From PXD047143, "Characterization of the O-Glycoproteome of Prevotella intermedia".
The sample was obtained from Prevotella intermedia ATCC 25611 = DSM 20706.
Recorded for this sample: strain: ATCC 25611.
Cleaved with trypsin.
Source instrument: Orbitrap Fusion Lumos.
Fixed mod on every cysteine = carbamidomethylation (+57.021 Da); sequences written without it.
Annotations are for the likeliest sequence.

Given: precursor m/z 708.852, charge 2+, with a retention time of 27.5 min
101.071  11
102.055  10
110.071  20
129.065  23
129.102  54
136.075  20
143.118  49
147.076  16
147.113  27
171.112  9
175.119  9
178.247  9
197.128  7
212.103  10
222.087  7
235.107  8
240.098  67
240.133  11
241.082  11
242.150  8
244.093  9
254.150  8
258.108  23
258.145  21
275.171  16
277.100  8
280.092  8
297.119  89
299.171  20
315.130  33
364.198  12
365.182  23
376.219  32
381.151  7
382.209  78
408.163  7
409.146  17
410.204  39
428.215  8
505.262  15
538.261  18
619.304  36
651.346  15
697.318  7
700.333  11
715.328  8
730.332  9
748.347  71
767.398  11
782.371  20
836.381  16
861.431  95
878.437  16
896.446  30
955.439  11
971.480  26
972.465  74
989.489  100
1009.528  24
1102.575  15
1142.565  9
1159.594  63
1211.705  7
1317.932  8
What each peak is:
y1 +K: 147.113
y2 +Q: 275.171
y3 +T: 376.219
y4 +E: 505.262
y5 +N: 619.304
y6 +E: 748.347
y7 +L: 861.431
y8 +Q: 989.489
y9 +I: 1102.575
y10 +G: 1159.594
b2 +EQ: 258.108
b3 +G: 315.130
b4 +I: 428.215
y1-H2O: 129.102
y2-NH3: 258.145
y6-H2O: 730.332
y8-H2O: 971.480
y8-NH3: 972.465
y10-NH3: 1142.565
b2-H2O: 240.098
b2-NH3: 241.082
b3-H2O: 297.119
b4-H2O: 410.204
b5-H2O: 538.261
b6-H2O: 651.346
a1: 102.055
precursor-NH3(2+): 700.333
int(GI-CO): 143.118
int(GI): 171.112
int(IQ): 242.150
int(EN): 244.093
int(QGI): 299.171
Q immonium: 101.071
Matches:
  EQGIQLENETQK (firm)
Theoretical neutral mass: 1415.6892 Da; Explained intensity: 70%; Bonds covered: 10 of 11; Specificity: one end was not made by the enzyme; Residues the ladder does not order: E1-Q2